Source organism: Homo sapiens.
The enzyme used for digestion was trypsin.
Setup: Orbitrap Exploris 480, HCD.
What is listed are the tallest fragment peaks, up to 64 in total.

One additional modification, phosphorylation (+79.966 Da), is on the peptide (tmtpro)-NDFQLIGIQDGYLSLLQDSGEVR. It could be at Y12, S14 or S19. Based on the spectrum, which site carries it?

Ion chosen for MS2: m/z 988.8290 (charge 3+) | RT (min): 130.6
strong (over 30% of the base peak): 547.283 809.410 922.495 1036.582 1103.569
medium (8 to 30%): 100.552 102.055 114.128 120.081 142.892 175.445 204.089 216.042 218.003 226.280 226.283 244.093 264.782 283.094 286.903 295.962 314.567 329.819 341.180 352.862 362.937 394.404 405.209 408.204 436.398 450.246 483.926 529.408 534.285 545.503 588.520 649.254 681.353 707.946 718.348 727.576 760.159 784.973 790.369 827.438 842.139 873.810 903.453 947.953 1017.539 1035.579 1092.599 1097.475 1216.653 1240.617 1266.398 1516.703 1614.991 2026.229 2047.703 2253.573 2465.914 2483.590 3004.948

Localization to Y12 is in line with y10 at 1103.569 and y11 at 1216.653; localization to S14 is not. Evidence: y5 at 547.283, y7 at 790.369 and y10 at 1103.569. Fits Y12. Does not fit S19. The site turns out to be Y12: (tmtpro)-NDFQLIGIQDGY(ph)LSLLQDSGEVR.

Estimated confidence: 99%
Explained peaks:
imm. E 102.055
imm. F 120.081
imm. Y(ph) 216.042
b2 534.285
y5 547.283
b3 681.353
y7 790.369
b4 809.410
y8 903.453
b5 922.495
b6 1035.579
b6 isotope 1036.582
b7 1092.599
y10 1103.569
y11 1216.653
y13 1516.703